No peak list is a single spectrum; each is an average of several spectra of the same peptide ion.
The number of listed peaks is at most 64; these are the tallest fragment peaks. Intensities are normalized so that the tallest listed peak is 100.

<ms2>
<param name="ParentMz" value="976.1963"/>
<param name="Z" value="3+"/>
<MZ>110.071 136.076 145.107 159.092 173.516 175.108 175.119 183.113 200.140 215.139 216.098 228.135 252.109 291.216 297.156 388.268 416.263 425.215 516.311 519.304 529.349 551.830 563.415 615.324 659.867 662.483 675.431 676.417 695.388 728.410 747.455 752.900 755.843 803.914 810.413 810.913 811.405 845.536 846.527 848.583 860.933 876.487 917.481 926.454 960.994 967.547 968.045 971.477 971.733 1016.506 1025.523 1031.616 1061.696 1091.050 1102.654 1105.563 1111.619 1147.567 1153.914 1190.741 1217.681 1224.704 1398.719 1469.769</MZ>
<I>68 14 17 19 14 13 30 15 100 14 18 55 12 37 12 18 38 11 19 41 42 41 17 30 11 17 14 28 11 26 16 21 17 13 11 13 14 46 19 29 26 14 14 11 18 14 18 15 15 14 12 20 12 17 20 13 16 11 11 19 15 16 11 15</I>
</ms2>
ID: (itraq4)-GTLLFAEDNMNC(cam)LLENVSVVK(itraq4)K(itraq4)
Estimated probability: 0.99
Runners-up: none close
Matched intensity: 22%
Identified fragments: 291.216 [y1], 563.415 [y2], 662.483 [y3], 848.583 [y5], 1061.696 [y7], 1190.741 [y8], 416.263 [b3], 529.349 [b4], 676.417 [b5], 747.455 [b6], 1105.563 [b9], 388.268 [a3], 145.107 [cleaved tag]

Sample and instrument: The sample was sourced from Plasmodium falciparum. Precursors were fragmented using HCD.